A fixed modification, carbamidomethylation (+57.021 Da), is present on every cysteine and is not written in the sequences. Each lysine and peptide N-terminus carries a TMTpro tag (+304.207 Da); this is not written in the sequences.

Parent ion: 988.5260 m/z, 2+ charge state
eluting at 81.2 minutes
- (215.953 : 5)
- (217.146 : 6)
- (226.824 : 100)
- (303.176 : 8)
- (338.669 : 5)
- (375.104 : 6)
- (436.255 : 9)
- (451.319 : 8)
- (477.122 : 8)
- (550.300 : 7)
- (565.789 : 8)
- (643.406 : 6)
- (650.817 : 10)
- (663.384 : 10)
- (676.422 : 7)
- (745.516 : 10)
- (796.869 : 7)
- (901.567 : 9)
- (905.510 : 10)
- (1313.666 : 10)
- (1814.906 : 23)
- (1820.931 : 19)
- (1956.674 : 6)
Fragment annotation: {"303.18": "y2 +QR", "1313.67": "y11", "436.26": "b1 +M", "550.30": "b2 +N", "663.38": "b3 +L", "905.51": "b5 +IE"}
Plausible peptides:
#1 MNLIEIVNTPDEQR (90%)
Formula: C78[13C]7H143N21[15N]2O28S
Mass error: +0.3 ppm
Intensity explained: 18%
Protein: Uncharacterized protein (Bd3740, Q6MH23)
Protein positions: 25-38
Stretches of unproven order: I4-E5, I6-E12, Q13-R14

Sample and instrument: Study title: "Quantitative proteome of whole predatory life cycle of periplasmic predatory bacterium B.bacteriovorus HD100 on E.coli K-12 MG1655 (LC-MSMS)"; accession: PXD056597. Source species: Bdellovibrio bacteriovorus HD100. For digestion, trypsin was used. The measurements were made on Orbitrap Fusion Lumos.